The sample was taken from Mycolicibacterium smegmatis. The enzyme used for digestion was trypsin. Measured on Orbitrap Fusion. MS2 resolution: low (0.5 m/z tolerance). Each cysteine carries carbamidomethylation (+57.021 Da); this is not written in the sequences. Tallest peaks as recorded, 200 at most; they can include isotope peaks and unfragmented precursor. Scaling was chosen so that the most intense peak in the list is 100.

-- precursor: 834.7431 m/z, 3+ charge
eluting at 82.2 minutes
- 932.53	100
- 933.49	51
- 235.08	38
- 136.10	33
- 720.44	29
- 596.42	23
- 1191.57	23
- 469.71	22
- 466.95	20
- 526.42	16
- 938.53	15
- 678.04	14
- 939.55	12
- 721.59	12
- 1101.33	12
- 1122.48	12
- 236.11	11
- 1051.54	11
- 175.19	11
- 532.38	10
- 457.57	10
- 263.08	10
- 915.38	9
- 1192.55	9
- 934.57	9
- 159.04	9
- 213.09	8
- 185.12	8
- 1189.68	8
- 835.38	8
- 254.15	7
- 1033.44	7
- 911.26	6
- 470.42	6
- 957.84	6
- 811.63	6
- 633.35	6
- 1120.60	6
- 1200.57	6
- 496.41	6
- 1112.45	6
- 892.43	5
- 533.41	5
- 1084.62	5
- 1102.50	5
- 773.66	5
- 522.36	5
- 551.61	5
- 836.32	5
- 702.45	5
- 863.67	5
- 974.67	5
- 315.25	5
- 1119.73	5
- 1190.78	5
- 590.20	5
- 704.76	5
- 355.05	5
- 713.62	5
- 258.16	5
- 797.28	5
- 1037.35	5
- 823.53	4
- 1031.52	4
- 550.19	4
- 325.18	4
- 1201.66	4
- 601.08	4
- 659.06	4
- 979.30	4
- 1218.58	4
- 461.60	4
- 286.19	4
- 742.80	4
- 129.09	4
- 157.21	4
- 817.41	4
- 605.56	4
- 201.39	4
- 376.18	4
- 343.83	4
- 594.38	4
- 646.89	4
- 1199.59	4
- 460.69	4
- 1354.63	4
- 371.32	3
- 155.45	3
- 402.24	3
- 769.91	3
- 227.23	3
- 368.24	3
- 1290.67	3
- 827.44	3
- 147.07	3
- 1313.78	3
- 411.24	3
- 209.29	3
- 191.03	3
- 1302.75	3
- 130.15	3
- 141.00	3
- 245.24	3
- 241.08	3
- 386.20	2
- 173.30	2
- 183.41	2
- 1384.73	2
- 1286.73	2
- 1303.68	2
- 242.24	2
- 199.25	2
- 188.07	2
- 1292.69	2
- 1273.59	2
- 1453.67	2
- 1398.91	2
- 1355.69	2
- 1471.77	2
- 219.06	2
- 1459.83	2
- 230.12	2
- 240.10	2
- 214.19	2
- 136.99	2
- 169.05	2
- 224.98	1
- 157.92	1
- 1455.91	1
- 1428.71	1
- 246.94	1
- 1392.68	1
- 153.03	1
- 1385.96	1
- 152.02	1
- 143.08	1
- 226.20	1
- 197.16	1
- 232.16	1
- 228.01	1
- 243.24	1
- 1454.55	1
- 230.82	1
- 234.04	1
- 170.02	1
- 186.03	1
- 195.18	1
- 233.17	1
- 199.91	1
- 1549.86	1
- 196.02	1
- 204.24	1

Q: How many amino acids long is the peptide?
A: Its length is 23 residues.

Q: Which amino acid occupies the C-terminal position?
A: That is arginine (R).

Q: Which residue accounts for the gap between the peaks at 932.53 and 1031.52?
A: The spacing of 98.99 matches valine (V), whose residue mass is 99.07.

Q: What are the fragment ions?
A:
  136.10 imm(Y)
  175.19 y1
  235.08 a2
  263.08 b2
  466.95 y8(2+)
  532.38 y4
  633.35 y5
  702.45 y6-H2O
  720.44 y6
  721.59 y6 13C
  915.38 a8
  932.53 y8
  933.49 y8 13C
  1031.52 y9
  1120.60 y21(2+)
  1189.68 y11
  1190.78 y11 13C
  1200.57 b11
  1201.66 b11 13C
  1302.75 y12
  1303.68 y12 13C
  1313.78 b12
  1384.73 b13
  1453.67 b14-H2O
  1454.55 b14-H2O 13C

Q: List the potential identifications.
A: VYPDEDHSGTVLASVPDSTPFLR, confident